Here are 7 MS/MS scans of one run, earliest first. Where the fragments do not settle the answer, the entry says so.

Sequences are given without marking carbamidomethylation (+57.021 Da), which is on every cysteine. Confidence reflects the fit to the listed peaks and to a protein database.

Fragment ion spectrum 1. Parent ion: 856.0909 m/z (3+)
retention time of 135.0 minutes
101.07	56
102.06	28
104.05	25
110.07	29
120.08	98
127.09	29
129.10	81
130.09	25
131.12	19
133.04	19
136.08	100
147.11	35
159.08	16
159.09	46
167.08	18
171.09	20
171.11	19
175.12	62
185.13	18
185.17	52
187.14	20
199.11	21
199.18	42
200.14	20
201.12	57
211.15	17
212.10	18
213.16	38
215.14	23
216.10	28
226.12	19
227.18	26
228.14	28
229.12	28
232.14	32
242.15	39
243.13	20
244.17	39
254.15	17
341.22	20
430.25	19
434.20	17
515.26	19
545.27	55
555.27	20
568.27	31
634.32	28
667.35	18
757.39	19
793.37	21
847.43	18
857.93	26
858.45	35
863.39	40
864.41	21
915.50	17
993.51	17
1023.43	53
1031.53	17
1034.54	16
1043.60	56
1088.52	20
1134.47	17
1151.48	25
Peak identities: [(175.12, "y(1)"), (434.20, "y(4)"), (634.32, "y(6)"), (863.39, "y(9)"), (1023.43, "y(10)"), (1151.48, "y(11)"), (227.18, "b(2)"), (199.18, "a(2)"), (341.22, "int(VLQ)"), (101.07, "Imm-Q"), (102.06, "Imm-E"), (133.04, "Imm-C(cam)"), (136.08, "Imm-Y"), (159.09, "Imm-W")]
Candidate peptides:
1. IIEWYQPSAIVLQCGGDSLSGDR as its M+2 isotope 0.80
2. IIEWYQ(deam)PSAIVLQCGGDSLSGDR as its M+1 isotope 0.05
Organism: Candida albicans
Measured neutral mass: 2565.251 Da (M+2 peak)

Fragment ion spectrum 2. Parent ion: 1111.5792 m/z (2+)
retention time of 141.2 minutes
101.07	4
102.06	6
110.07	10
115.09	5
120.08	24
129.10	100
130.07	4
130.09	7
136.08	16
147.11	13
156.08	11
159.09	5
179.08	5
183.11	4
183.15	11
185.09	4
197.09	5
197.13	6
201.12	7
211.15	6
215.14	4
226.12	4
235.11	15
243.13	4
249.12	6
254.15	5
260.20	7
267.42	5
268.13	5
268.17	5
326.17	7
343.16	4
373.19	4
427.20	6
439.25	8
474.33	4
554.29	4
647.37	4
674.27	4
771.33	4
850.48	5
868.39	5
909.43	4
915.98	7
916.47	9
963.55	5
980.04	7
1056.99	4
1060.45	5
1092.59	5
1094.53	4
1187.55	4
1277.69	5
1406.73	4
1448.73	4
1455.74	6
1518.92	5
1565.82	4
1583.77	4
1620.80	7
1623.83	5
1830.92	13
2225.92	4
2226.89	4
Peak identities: [(147.11, "y(1)"), (260.20, "y(2)"), (474.33, "y(4)"), (850.48, "y(7)"), (963.55, "y(8)"), (1092.59, "y(9)"), (1277.69, "y(11)"), (1620.80, "y(14)"), (1830.92, "y(16)"), (915.98, "y(16)++"), (980.04, "y(17)++"), (129.10, "y(1)-H2O"), (130.09, "y(1)-NH3"), (373.19, "b(3)-H2O"), (235.11, "a(2)"), (326.17, "int(PID)"), (343.16, "int(IDN)"), (554.29, "int(PIDID)"), (102.06, "Imm-E"), (120.08, "Imm-F"), (916.47, "y(16)++ isotope")]
Candidate peptides:
1. DFKPIDIDNAEINDFTILK as its M+1 isotope 0.99
Elemental formula: C101H157N23O33
Organism: Candida albicans
Measured neutral mass: 2221.144 Da (M+1 peak)
Residues whose order the peaks leave open: D1-F2, P4-I5, D6-D8, N9-A10, N13-F15, T16-I17

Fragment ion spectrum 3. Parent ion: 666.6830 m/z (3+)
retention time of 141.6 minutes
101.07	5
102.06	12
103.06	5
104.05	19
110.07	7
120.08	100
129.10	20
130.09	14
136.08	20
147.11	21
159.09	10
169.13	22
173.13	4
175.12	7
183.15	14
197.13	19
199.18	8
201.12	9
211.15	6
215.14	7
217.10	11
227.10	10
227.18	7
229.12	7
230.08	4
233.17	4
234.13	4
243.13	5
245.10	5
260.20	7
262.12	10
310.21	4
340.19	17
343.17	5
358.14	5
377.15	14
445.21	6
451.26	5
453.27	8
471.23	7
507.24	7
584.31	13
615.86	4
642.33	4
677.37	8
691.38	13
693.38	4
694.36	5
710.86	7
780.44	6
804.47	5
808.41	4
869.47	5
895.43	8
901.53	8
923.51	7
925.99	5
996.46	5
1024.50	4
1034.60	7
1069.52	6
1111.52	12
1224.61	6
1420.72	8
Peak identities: [(147.11, "y(1)"), (260.20, "y(2)"), (691.38, "y(6)"), (804.47, "y(7)"), (901.53, "y(8)"), (451.26, "y(8)++"), (925.99, "y(16)++"), (262.12, "b(2)"), (377.15, "b(3)"), (996.46, "b(8)"), (129.10, "y(1)-H2O"), (130.09, "y(1)-NH3"), (245.10, "b(2)-NH3"), (234.13, "a(2)"), (343.17, "int(NDL)"), (642.33, "int(PIMQTA)"), (101.07, "Imm-Q"), (102.06, "Imm-E"), (104.05, "Imm-M"), (120.08, "Imm-F")]
Candidate peptides:
1. FNDLLLEETPIMQTAIK, carrying a sodium ion in place of a proton (+21.982 Da) at an undetermined site 0.90
Organism: Candida albicans
Measured neutral mass: 1997.027 Da

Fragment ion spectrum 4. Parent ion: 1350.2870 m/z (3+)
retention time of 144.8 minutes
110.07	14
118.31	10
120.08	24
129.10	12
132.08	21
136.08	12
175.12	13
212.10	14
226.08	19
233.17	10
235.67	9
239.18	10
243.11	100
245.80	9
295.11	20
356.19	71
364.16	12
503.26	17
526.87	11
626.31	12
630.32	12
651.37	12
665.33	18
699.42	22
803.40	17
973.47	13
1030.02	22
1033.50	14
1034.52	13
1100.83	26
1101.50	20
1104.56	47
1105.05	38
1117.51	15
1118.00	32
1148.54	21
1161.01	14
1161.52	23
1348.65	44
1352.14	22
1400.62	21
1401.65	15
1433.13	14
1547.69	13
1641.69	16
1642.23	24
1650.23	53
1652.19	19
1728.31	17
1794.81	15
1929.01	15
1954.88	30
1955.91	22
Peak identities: [(175.12, "y(1)"), (803.40, "y(7)"), (1033.50, "y(9)"), (1148.54, "y(10)"), (1400.62, "y(12)"), (1547.69, "y(13)"), (1117.51, "y(19)++"), (1161.01, "y(20)++"), (1650.23, "y(29)++"), (243.11, "b(2)"), (356.19, "b(3)"), (503.26, "b(4)"), (226.08, "b(2)-NH3"), (665.33, "int(PPNQLD)"), (110.07, "Imm-H"), (120.08, "Imm-F"), (1161.52, "y(20)++ isotope")]
Candidate peptides:
1. NQLFMN(deam)PPNQLDQSVSPNNDVFFHDDVMNALNESR as its M+1 isotope 0.50
2. NQLFMNPPNQLDQSVSPNNDVFFHDDVMNALNESR as its M+2 isotope 0.20
3. NQLFMNPPN(deam)QLDQSVSPNNDVFFHDDVMNALNESR as its M+1 isotope 0.05
4. NQLFMNPPNQLDQSVSPNN(deam)DVFFHDDVMNALNESR as its M+1 isotope 0.05
5. something unlisted 0.20
Measured neutral mass: 4047.839 Da (M+1 peak)

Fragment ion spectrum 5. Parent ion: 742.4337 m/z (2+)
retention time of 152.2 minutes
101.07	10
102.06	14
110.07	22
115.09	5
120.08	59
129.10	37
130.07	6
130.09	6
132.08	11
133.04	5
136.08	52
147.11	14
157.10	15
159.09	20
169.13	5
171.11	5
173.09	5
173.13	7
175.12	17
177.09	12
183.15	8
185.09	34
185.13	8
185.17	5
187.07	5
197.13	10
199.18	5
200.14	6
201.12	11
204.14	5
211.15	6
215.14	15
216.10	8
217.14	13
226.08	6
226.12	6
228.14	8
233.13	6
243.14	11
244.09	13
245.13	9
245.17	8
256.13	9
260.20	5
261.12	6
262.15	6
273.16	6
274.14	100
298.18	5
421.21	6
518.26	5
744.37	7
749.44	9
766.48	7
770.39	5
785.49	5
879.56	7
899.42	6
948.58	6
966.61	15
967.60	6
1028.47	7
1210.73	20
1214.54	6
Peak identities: [(177.09, "y(2)"), (274.14, "y(3)"), (421.21, "y(4)"), (518.26, "y(5)"), (766.48, "b(7)"), (879.56, "b(8)"), (966.61, "b(9)"), (1210.73, "b(11)"), (256.13, "y(3)-H2O"), (948.58, "b(9)-H2O"), (298.18, "int(PSI)"), (120.08, "Imm-F")]
Candidate peptides:
1. KPSILNLLSPFPSA 0.90
Elemental formula: C70H114N16O19
Organism: Candida albicans
Measured neutral mass: 1482.853 Da
Residues whose order the peaks leave open: K1-L7, S13-A14

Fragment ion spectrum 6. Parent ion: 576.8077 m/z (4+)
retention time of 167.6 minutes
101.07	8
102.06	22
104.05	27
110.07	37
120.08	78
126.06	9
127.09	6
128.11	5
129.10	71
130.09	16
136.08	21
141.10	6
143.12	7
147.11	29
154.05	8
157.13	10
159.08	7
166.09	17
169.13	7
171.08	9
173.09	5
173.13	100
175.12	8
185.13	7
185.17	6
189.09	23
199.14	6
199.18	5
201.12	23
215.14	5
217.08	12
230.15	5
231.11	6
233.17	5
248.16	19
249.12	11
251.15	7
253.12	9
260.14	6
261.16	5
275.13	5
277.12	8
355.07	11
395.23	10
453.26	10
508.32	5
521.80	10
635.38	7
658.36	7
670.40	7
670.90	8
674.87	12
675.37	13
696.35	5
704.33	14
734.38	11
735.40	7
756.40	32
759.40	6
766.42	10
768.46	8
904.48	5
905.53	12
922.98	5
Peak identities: [(147.11, "y(1)"), (248.16, "y(2)"), (395.23, "y(3)"), (508.32, "y(4)"), (768.46, "y(6)"), (905.53, "y(7)"), (453.26, "y(7)++"), (521.80, "y(8)++"), (670.40, "y(11)++"), (201.12, "b(2)"), (704.33, "b(6)"), (129.10, "y(1)-H2O"), (130.09, "y(1)-NH3"), (230.15, "y(2)-H2O"), (173.13, "a(2)"), (157.13, "int(AL-CO)"), (185.13, "int(AL)"), (231.11, "int(FT-H2O)"), (233.17, "int(FL-CO)"), (249.12, "int(FT)"), (251.15, "int(IH)"), (260.14, "int(MK)"), (261.16, "int(FL)"), (275.13, "int(HH)"), (102.06, "Imm-E"), (104.05, "Imm-M"), (110.07, "Imm-H"), (120.08, "Imm-F"), (670.90, "y(11)++ isotope")]
Candidate peptides:
1. SLMKEDMEALIHHFLLFTK as its M+1 isotope 0.99
Elemental formula: C106H167N25O28S2
Organism: Candida albicans
Measured neutral mass: 2303.202 Da (M+1 peak)
Residues whose order the peaks leave open: S1-L2, M3-D6, M7-E8, A9-I11, F14-L15

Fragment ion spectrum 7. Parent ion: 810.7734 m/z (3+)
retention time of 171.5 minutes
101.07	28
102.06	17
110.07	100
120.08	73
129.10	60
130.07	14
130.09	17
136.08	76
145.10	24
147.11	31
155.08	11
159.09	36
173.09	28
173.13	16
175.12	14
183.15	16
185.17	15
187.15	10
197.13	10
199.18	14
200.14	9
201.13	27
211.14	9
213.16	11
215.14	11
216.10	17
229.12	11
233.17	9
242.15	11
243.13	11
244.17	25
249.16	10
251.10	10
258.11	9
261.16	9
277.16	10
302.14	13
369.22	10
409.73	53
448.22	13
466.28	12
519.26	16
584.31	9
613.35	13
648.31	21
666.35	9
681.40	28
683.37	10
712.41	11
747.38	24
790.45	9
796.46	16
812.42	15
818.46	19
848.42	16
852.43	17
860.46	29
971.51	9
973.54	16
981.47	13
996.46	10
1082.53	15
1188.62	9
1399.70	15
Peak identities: [(147.11, "y(1)"), (666.35, "y(5)"), (852.43, "y(6)"), (981.47, "y(7)"), (1082.53, "y(8)"), (1399.70, "y(11)"), (681.40, "b(6)"), (818.46, "b(7)"), (409.73, "b(7)++"), (466.28, "b(8)++"), (129.10, "y(1)-H2O"), (130.09, "y(1)-NH3"), (971.51, "y(16)-NH3++"), (183.15, "int(PL-CO)"), (185.17, "int(IV-CO)"), (187.15, "int(LT-CO)"), (197.13, "int(LT-H2O)"), (201.13, "int(ID-CO)"), (211.14, "int(PL)"), (213.16, "int(IV)"), (215.14, "int(LT)"), (229.12, "int(ID)"), (233.17, "int(FL-CO)"), (249.16, "int(YL-CO)"), (261.16, "int(FL)"), (277.16, "int(YL)"), (101.07, "Imm-Q"), (102.06, "Imm-E"), (110.07, "Imm-H"), (120.08, "Imm-F"), (136.08, "Imm-Y"), (159.09, "Imm-W")]
Candidate peptides:
1. KIDNPLHIVGFLTEWQDYLK as its M+1 isotope 0.90
Elemental formula: C115H173N27O31
Organism: Candida albicans
Measured neutral mass: 2429.298 Da (M+1 peak)
Residues whose order the peaks leave open: K1-L6, G10-L12, Q16-L19

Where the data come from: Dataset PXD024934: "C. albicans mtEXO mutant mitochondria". The biological material was derived from Candida albicans. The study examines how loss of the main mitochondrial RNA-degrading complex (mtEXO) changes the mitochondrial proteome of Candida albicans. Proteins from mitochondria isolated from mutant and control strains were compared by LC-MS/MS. The sample: material: isolated mitochondria; extract: FASP trypsin digest. Proteins were cut into peptides with trypsin. Measured on LTQ Orbitrap Elite (HCD).